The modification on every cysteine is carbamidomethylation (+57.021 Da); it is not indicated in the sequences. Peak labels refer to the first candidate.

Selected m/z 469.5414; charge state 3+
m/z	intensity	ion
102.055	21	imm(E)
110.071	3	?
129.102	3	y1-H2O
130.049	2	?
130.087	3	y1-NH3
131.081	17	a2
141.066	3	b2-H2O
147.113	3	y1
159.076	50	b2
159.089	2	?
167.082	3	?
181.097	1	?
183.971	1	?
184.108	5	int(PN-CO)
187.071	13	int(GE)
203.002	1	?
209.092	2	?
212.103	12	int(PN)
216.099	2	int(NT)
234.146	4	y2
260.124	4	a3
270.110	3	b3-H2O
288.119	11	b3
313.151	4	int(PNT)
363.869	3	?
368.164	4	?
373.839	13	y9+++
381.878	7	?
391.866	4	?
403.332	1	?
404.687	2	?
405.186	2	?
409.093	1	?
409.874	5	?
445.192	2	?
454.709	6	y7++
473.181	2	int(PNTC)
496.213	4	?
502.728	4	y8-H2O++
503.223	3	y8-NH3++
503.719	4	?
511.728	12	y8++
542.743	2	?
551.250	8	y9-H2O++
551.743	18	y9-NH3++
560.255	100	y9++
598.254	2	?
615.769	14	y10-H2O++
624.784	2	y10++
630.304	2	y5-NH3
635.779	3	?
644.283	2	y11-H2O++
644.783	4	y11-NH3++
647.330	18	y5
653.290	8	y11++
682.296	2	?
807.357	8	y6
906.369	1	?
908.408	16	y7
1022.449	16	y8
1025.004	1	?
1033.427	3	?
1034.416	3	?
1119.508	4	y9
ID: TGEPNTCPRCSK
Chance of being right: 99%
Mods: only the fixed ones
Mass error: -3.9 ppm
Source protein: Cysteine-rich protein 2 (CRIP2, P52943)
Taxon: Homo sapiens
Neutral mass: 1405.602 Da

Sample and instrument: Species of origin: Homo sapiens. Spectra were acquired by HCD fragmentation.